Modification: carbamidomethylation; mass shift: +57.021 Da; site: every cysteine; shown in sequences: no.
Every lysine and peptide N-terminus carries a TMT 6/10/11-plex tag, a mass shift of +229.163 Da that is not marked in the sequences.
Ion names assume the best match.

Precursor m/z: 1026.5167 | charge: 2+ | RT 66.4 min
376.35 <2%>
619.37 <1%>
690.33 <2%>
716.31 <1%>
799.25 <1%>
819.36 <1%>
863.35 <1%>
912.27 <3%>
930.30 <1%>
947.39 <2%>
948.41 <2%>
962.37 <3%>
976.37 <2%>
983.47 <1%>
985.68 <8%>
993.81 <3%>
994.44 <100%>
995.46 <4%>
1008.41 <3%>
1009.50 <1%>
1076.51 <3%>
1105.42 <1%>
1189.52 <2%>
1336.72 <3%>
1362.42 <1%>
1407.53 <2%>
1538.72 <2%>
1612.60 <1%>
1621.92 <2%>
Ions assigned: 619.37 = y(3) +NEK, 690.33 = y(4) +A, 819.36 = y(5) +E, 947.39 = y(6) +Q, 1076.51 = y(7) +E, 1189.52 = y(8) +I, 1336.72 = y(9) +F, 1407.53 = y(10) +A, 716.31 = b(4), 863.35 = b(5) +F
Call: HM[+15.9949]MAFIEQEANEK, moderate, 80% or HMM[+15.9949]AFIEQEANEK, very low, 10%

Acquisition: Species sampled: Mus musculus. The sample: strain: C57BL/6J background; material: hippocampus; time: postnatal day 20; extract: total proteome (phospho-enrichment flow-through), high-pH reversed-phase fraction; tmt mix: 5 control and 5 Ndr1/2 double knockout hippocampi; fraction: high-pH fraction 4. Digestion was done with trypsin. Instrument = Orbitrap Eclipse; fragmentation = CID. Fragment tolerance: 0.5 m/z.